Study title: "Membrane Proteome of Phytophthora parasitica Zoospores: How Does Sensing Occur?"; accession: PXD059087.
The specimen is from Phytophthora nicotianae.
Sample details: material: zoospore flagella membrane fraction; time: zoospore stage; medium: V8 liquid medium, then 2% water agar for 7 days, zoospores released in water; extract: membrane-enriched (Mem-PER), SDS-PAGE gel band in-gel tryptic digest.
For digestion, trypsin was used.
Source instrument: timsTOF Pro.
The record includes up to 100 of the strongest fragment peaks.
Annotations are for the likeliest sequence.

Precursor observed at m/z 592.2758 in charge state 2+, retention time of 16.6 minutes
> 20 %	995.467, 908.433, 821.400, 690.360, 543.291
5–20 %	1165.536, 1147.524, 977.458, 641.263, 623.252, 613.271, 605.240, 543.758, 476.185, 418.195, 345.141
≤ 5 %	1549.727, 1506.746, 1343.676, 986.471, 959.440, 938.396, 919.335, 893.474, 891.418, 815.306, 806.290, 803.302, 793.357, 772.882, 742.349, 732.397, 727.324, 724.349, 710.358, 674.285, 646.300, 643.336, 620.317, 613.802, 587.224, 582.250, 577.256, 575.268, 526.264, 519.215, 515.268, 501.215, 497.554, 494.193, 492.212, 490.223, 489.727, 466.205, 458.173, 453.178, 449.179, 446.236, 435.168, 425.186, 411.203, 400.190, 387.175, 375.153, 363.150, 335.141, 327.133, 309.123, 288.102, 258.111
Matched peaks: y4 = 446.236, y5 = 543.291, y6 = 690.360, y7 = 821.400, y7^2+ = 411.203, y8 = 908.433, y9 = 995.467, b4 = 363.150, b5 = 494.193, b6 = 641.263, b9 = 938.396, y5-NH3 = 526.264, y9-H2O = 977.458, y9-NH3^2+ = 489.727, b3-H2O = 258.111, b4-H2O = 345.141, b5-H2O = 476.185, b6-H2O = 623.252, a6 = 613.271
Hits:
1. STSSMFPAEAR | very high
Modified residues: none | Formula: C49H78N14O18S | Mass error: +2.6 ppm | Matched intensity: 75% | Bonds covered: 7 of 10 | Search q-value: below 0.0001